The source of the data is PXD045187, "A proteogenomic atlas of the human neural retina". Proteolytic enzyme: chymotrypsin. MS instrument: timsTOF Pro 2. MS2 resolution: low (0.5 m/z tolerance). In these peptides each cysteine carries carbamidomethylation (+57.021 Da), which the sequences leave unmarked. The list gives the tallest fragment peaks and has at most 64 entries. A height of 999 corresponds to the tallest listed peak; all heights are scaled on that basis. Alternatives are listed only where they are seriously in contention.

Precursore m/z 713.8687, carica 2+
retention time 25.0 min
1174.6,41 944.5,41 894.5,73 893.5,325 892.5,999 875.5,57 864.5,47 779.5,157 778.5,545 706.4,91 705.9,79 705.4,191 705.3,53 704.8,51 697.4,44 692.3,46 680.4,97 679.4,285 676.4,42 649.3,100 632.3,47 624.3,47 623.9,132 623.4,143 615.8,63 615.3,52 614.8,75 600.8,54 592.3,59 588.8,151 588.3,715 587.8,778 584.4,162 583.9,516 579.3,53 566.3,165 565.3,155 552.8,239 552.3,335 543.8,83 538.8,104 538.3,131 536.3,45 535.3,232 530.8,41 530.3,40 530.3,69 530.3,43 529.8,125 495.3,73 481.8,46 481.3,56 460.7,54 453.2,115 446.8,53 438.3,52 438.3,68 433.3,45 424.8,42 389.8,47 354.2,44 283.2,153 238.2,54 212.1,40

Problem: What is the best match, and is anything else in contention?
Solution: SVEHIIVNPNAAY
Reliability: confident, 99%

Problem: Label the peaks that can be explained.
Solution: b8 = 892.5 | b11(2+) = 587.8 | b7 = 778.5 | b10(2+) = 552.3 | b8 M+1 = 893.5 | b6 = 679.4 | y5 = 535.3 | b5 = 566.3 | b7 M+1 = 779.5 | b12(2+) = 623.4 | a5 = 538.3 | b4 = 453.2 | y6 = 649.3 | b6 M+1 = 680.4 | y4 = 438.3 | b8-17 = 875.5 | precursor-18(2+) = 704.8 | y6-17 = 632.3 | a8 = 864.5 | y5 M+1 = 536.3 | b11 = 1174.6

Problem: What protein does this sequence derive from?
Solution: Dynactin subunit 2 (DCTN2, Q13561), residues 42 to 54.

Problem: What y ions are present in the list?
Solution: y4, y5 and y6.